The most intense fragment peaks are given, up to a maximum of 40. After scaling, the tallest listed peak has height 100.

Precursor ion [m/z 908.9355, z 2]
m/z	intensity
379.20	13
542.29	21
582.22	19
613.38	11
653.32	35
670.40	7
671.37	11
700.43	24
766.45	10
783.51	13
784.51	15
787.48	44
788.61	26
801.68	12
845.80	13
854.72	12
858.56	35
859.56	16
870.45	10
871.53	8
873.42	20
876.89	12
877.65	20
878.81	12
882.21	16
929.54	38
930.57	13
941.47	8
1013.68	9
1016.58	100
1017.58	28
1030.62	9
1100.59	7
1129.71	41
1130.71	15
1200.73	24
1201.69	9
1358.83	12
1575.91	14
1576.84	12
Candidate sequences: {"QLGC[Carbamidomethyl]GTALSAASSAYFGR": "99%"}
Mods: carbamidomethylation on C4; Chemical formula: C77H121N23O26S; Theoretical neutral mass: 1815.8574 Da; Matched intensity: 73%; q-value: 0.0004; From protein: Soluble scavenger receptor cysteine-rich domain-containing protein SSC5D (U6C3W5); Measured neutral mass: 1815.856 Da
Fragment assignments:
379.20,y3
542.29,y4
613.38,y5
670.40,b7-H2O
671.37,b7-NH3
700.43,y6
783.51,b8-H2O
784.51,b8-NH3
787.48,y7
801.68,b8
858.56,y8
859.56,y8 M+1
870.45,b9-H2O
929.54,y9
930.57,y9 M+1
941.47,b10-H2O
1016.58,y10
1017.58,y10 M+1
1030.62,b11
1100.59,b12-NH3
1129.71,y11
1130.71,y11 M+1
1200.73,y12
1201.69,y12 M+1
1358.83,y14
1575.91,y16
1576.84,y16 M+1

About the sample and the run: The specimen is from Gallus gallus. Recorded for this sample: strain: Lohmann Tradition laying hens; material: egg vitelline membrane; time: 0 days (freshly laid); treatment: none (freshly laid). Proteins were proteolysed with trypsin. The experiment used LTQ Orbitrap Velos as its mass spectrometer. Fragment tolerance: 0.5 m/z.